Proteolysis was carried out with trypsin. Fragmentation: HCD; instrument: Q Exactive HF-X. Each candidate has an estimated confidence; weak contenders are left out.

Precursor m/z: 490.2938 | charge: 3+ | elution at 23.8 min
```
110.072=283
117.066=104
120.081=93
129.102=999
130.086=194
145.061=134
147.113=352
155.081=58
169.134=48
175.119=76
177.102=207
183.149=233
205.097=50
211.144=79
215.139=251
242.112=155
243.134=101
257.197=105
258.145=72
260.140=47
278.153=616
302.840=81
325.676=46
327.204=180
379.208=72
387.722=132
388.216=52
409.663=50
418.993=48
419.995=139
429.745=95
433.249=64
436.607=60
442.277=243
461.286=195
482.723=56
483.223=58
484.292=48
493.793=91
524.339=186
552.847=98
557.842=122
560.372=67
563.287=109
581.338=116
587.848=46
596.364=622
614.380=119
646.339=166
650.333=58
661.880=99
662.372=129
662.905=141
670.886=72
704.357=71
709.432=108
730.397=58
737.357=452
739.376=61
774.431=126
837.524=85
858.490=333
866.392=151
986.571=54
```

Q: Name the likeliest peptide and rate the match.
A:
  SGPIKKPVLRDMK	0.98

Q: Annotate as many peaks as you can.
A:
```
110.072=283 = ?
117.066=104 = a2
120.081=93 = ?
129.102=999 = y1-H2O
130.086=194 = y1-NH3
145.061=134 = b2
147.113=352 = y1
155.081=58 = ?
169.134=48 = ?
175.119=76 = ?
177.102=207 = ?
183.149=233 = ?
205.097=50 = ?
211.144=79 = ?
215.139=251 = ?
242.112=155 = b3
243.134=101 = ?
257.197=105 = ?
258.145=72 = ?
260.140=47 = y2-H2O
278.153=616 = y2
302.840=81 = ?
325.676=46 = ?
327.204=180 = ?
379.208=72 = ?
387.722=132 = ?
388.216=52 = ?
409.663=50 = ?
418.993=48 = ?
419.995=139 = ?
429.745=95 = y7++
433.249=64 = ?
436.607=60 = ?
442.277=243 = y11+++
461.286=195 = y12+++
482.723=56 = ?
483.223=58 = ?
484.292=48 = precursor-H2O+++
493.793=91 = y8++
524.339=186 = ?
552.847=98 = ?
557.842=122 = y9++
560.372=67 = ?
563.287=109 = ?
581.338=116 = int. PVLRD
587.848=46 = b11-NH3++
596.364=622 = b11++
614.380=119 = y10++
646.339=166 = ?
650.333=58 = ?
661.880=99 = b12++
662.372=129 = y5
662.905=141 = y11++
670.886=72 = ?
704.357=71 = ?
709.432=108 = ?
730.397=58 = ?
737.357=452 = ?
739.376=61 = ?
774.431=126 = ?
837.524=85 = ?
858.490=333 = y7
866.392=151 = ?
986.571=54 = y8
```